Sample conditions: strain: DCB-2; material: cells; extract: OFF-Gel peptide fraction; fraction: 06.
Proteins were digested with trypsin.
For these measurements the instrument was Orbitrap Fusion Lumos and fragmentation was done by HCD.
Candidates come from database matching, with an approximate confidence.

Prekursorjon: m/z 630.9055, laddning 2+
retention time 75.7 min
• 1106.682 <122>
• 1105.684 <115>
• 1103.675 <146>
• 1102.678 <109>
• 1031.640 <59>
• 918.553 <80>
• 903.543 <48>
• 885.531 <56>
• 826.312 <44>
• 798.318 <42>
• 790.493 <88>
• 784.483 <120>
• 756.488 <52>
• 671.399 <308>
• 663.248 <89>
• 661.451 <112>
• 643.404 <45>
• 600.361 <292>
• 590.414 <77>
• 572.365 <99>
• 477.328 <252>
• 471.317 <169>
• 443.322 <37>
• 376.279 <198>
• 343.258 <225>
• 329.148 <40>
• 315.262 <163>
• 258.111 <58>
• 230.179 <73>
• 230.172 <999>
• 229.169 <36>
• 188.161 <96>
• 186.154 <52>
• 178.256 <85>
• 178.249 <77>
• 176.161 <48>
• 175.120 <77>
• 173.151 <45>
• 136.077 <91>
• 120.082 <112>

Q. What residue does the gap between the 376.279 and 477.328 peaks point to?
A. They sit 101.049 apart, and that matches threonine (T) (residue mass 101.048).

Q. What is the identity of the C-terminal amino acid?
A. Lysine, i.e. K.

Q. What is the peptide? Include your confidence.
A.
* (+229.16)-LQEAITK(+229.16): firm

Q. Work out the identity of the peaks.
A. 230.172: tag ion, 258.111: QE internal, 315.262: a1, 329.148: QEA internal, 343.258: b1, 376.279: y1, 443.322: a2, 471.317: b2, 477.328: y2, 572.365: a3, 590.414: y3, 600.361: b3, 643.404: a4, 661.451: y4, 671.399: b4, 756.488: a5, 784.483: b5, 790.493: y5, 885.531: b6, 918.553: y6

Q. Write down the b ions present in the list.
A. b1, b2, b3, b4, b5 and b6.